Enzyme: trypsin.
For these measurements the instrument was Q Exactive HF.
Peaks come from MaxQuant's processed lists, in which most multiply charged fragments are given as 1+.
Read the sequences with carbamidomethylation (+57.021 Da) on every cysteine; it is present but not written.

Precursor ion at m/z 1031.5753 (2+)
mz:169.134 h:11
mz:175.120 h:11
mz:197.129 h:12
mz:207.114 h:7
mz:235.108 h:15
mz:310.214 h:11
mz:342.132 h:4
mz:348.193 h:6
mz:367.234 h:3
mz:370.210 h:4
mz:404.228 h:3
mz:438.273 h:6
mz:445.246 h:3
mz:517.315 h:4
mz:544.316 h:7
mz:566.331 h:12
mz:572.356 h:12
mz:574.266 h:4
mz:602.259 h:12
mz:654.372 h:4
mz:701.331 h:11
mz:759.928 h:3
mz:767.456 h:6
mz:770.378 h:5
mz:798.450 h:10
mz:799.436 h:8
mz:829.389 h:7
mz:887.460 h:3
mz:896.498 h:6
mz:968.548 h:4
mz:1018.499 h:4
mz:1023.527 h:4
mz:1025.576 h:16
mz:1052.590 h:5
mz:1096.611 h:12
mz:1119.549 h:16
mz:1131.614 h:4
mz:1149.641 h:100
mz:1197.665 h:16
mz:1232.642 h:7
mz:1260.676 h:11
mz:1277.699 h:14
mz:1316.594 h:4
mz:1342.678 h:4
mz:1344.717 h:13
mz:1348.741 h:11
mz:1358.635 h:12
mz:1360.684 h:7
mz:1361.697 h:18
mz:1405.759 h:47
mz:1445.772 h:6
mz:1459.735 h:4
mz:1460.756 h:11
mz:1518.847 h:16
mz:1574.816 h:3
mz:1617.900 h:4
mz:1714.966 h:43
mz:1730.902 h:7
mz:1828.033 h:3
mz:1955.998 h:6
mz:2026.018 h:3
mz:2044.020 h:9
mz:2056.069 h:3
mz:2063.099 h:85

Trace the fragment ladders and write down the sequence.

The precursor's neutral mass is 2061.136 Da, given m/z 1031.5753 and charge 2+.

y series, read from the C-terminus, beginning at water plus a proton (19.018):
y1 175.120: +156.102 = R
y3 404.228: +229.108 = a gap that fits Q + T (order open)
y4 517.315: +113.087 = L/I
y5 654.372: +137.057 = H
y6 767.456: +113.084 = L/I
y7 896.498: +129.042 = E
y ion 1052.590: +156.092 = a gap that fits R, or G + V (order open)
y ion 1149.641: +97.051 = P
y ion 1277.699: +128.058 = Q
y ion 1348.741: +71.042 = A
y ion 1405.759: +57.018 = G
y ion 1518.847: +113.088 = L/I
y ion 1617.900: +99.053 = V
y ion 1714.966: +97.066 = P
Mass difference, last y ion to MH+: 347.18 = a stretch that the mass alone does not identify

For the b series, read from the N-terminus and start from a proton (1.007):
b2 235.108: +234.101 = a gap that fits A + Y, or F + S, or H + P (order open)
b3 348.193: +113.085 = L/I
b4 445.246: +97.053 = P
b5 544.316: +99.070 = V

These singly charged ions give only part of the sequence: [gap 234.101]LPVLGAQP[gap 156.092]ELHL[gap 229.108]R. Leu and Ile weigh the same, so both are written L.

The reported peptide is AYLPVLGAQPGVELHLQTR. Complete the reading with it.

- AY: calculated 234.100, observed 234.101
- GV: calculated 156.090, observed 156.092
- QT: calculated 229.106, observed 229.108
The peptide's calculated mass is 2061.137 Da.

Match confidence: 99%
Identified fragments: 175.120 y1, 404.228 y3, 517.315 y4, 654.372 y5, 767.456 y6, 896.498 y7, 1052.590 y9, 1149.641 y10, 1277.699 y11, 1348.741 y12, 1405.759 y13, 1518.847 y14, 759.928 y14++, 1617.900 y15, 1714.966 y16, 235.108 b2, 348.193 b3, 445.246 b4, 544.316 b5, 1260.676 y11-NH3, 207.114 a2, 169.134 int(PV-CO), 197.129 int(PV), 310.214 int(LPV), 367.234 int(PVLG), 370.210 int(LGAQ), 438.273 int(PVLGA), 566.331 int(PVLGAQ)